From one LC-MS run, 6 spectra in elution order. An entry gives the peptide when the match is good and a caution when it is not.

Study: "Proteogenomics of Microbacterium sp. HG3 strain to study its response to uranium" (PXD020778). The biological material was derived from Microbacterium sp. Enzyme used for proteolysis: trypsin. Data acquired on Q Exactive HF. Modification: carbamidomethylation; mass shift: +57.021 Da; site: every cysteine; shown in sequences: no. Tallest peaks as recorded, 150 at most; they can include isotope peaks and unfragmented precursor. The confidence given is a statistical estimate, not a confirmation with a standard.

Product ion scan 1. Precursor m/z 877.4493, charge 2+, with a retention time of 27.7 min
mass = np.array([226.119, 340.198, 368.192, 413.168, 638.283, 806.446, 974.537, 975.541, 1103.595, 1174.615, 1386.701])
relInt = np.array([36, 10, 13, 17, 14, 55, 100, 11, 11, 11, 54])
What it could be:
#1 AAPGAPDAEPAPPPTPAAR	very likely, 90%
Chemical formula: C77H120N22O25; Backbone bonds with an ion: 5 of 18; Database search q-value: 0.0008; Stretches of unproven order: A1-A5, P6-D7, P10-A11, P12-R19
Annotated peaks: 806.446 = y8; 974.537 = y10; 1103.595 = y11; 1174.615 = y12; 1386.701 = y14; 368.192 = b5; 340.198 = a5; 226.119 = int. APG; 413.168 = int. PDAE; 975.541 = y10 isotope

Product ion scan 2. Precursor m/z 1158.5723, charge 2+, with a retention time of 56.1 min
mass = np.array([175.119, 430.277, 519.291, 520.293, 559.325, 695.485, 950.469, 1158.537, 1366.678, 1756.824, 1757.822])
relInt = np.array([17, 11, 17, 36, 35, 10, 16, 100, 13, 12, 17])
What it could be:
#1 LQAAERGEQPVADEFDEALAR as its M+1 isotope	toss-up, 60%
#2 something unlisted	toss-up, 40%
Annotated peaks: 175.119 = y1; 430.277 = y4; 559.325 = y5; 950.469 = y8; 1756.824 = b16; 1757.822 = b16 isotope

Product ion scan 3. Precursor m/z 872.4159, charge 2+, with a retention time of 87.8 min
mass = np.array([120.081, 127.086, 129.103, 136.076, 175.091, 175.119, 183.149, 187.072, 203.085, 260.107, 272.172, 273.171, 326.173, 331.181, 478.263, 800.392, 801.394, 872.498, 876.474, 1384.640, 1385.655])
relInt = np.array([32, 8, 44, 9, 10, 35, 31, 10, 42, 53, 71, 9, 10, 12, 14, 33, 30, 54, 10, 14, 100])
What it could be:
#1 AMGVPLDQMPMWNPR as its M+1 isotope	very likely, 90%
Chemical formula: C76H119N21O20S3; Backbone bonds with an ion: 6 of 14; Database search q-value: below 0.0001; Stretches of unproven order: A1-M2, P5-M9, P10-N13
Annotated peaks: 175.119 = y1; 272.172 = y2; 800.392 = y6; 1384.640 = y11; 203.085 = b2; 260.107 = b3; 175.091 = a2; 326.173 = int. PLD; 801.394 = y6 isotope; 1385.655 = y11 isotope

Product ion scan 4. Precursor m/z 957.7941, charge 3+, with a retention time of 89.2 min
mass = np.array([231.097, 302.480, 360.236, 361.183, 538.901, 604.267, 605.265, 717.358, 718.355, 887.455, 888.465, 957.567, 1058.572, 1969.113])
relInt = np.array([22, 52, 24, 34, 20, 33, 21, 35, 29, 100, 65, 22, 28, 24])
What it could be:
#1 TRFWLGGYGPAM(+15.99)DGSAEGIGLLAGDEGR as its M+2 isotope	toss-up, 55%
#2 something unlisted	toss-up, 45%
Annotated peaks: 361.183 = y3; 604.267 = y6; 717.358 = y7; 887.455 = y9; 605.265 = y6 isotope; 718.355 = y7 isotope; 888.465 = y9 isotope

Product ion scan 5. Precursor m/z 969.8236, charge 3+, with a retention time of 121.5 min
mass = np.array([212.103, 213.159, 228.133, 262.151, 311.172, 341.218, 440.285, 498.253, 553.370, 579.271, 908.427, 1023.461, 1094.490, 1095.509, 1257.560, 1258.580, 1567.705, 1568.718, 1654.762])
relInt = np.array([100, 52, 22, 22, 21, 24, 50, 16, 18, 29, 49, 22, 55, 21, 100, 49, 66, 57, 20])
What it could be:
#1 VIINLPATVEMASPNVYADSIEWMSR as its M+1 isotope	very likely, 90%
Chemical formula: C129H204N32O40S2; Backbone bonds with an ion: 11 of 25; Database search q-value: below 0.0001; Stretches of unproven order: V1-I2, I3-N4, P6-A12, P14-V16, S20-E22, W23-M24, S25-R26
Annotated peaks: 262.151 = y2; 579.271 = y4; 908.427 = y7; 1023.461 = y8; 1094.490 = y9; 1257.560 = y10; 1567.705 = y13; 1654.762 = y14; 213.159 = b2; 440.285 = b4; 553.370 = b5; 212.103 = int. PN; 228.133 = int. IN; 311.172 = int. PNV; 341.218 = int. IIN; 498.253 = int. PATVE; 1568.718 = y13 isotope

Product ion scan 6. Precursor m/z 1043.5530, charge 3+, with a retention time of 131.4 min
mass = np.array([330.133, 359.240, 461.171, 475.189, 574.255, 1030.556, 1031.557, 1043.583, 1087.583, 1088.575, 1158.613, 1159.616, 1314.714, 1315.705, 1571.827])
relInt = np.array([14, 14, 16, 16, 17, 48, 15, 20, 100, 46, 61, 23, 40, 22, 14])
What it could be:
#1 M(+15.99)IDDVPILESLQSVGSIGVAGPTSLASDALR as its M+1 isotope	long shot, 35%
#2 MIDDVP(+15.99)ILESLQSVGSIGVAGPTSLASDALR as its M+1 isotope	long shot, 25%
#3 something unlisted	toss-up, 40%
These differ only in where the modification sits.
Annotated peaks (first sequence): 359.240 = y3; 1030.556 = y10; 1087.583 = y11; 1158.613 = y12; 1314.714 = y14; 1571.827 = y17; 330.133 = int. DDV; 1031.557 = y10 isotope; 1159.616 = y12 isotope